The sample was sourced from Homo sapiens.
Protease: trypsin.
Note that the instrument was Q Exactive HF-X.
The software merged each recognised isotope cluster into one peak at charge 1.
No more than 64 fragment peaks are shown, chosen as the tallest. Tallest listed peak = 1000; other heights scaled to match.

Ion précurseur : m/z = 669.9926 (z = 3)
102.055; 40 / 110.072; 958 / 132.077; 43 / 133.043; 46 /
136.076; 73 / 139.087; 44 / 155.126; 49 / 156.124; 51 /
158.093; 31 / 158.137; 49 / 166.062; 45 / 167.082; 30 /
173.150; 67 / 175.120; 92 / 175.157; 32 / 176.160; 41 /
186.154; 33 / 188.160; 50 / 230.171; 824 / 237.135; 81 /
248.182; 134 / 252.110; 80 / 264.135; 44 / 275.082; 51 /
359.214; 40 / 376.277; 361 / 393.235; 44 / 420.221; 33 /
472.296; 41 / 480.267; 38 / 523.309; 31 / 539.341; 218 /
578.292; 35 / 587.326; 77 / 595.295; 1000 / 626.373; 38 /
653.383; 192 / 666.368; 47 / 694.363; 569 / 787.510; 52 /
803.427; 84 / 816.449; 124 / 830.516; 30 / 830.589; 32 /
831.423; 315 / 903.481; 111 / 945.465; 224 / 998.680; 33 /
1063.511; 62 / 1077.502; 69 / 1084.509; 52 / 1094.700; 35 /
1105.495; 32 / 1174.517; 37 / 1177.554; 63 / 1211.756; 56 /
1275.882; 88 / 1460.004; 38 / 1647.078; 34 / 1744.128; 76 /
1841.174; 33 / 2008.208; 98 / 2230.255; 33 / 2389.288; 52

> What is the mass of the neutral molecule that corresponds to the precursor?
That works out to 2006.956 Da: (m/z − 1.00728) × 3.

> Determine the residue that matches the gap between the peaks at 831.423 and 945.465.
With a residue mass of 114.043, asparagine (N) matches the gap of 114.042.

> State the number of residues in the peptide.
Length: 12 residues.

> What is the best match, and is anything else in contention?
(tmt)-YSDVHNC(cam)SYNYK(tmt) 99%

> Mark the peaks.
mz,ion
376.277,y1
539.341,y2
653.383,y3
816.449,y4
903.481,y5
1063.511,y6
1177.554,y7
393.235,b1
480.267,b2
595.295,b3
694.363,b4
831.423,b5
945.465,b6
1105.495,b7
1174.517,b8-H2O
666.368,a4
803.427,a5
1077.502,a7
237.135,VH internal
252.110,HN internal
275.082,NC(cam) internal
110.072,immonium H
133.043,immonium C(cam)
136.076,immonium Y
230.171,whole tag

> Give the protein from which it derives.
AN1-type zinc finger protein 6 (ZFAND6, Q6FIF0), residues 175 to 186.